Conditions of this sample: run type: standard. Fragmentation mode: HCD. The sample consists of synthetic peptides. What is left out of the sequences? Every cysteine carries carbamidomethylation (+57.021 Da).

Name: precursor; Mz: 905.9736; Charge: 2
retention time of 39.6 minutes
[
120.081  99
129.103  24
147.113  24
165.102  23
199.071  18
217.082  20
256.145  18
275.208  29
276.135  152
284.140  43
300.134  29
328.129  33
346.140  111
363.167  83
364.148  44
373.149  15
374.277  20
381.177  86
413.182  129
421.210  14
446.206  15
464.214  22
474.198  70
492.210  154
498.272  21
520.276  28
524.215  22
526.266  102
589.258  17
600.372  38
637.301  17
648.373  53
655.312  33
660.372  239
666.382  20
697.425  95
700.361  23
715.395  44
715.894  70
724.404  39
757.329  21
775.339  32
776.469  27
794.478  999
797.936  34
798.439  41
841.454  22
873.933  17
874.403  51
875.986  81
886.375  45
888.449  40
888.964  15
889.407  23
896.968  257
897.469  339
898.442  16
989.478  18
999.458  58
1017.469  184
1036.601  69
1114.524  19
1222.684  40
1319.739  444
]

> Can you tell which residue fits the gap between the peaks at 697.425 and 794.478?
With a residue mass of 97.053, proline (P) matches the gap of 97.053.

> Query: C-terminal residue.
It is lysine (K).

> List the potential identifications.
ESFQPWEIPPPEVKK (confident, 99%)

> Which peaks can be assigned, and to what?
imm. F 120.081; y1-H2O 129.103; y1 147.113; b2-H2O 199.071; b2 217.082; PW-CO internal 256.145; y2 275.208; FQ internal 276.135; PW internal 284.140; b3-H2O 346.140; SFQ internal 363.167; b3 364.148; y3 374.277; PWE internal 413.182; PPPE internal 421.210; a4 464.214; b4-H2O 474.198; b4 492.210; PPPEV internal 520.276; PWEI internal 526.266; b5 589.258; y5 600.372; PPPEVK internal 648.373; y11(2+) 660.372; y6 697.425; y12-H2O(2+) 715.395; y12-NH3(2+) 715.894; y12(2+) 724.404; b6-H2O 757.329; b6 775.339; y7-H2O 776.469; y7 794.478; y13(2+) 797.936; y13(2+) iso1 798.439; y14(2+) 841.454; b7-H2O 886.375; prec-H2O(2+) 896.968; prec-H2O(2+) iso1 897.469; a8 989.478; b8-H2O 999.458; b8 1017.469; y9 1036.601; b9 1114.524; y10 1222.684; y11 1319.739

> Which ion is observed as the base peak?
The peak at m/z 794.478 is y7: the last 7 residues (PPPEVKK), charge 1+.

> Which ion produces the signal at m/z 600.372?
m/z 600.372 is identified as y5, representing the last 5 residues (PEVKK), charge 1+.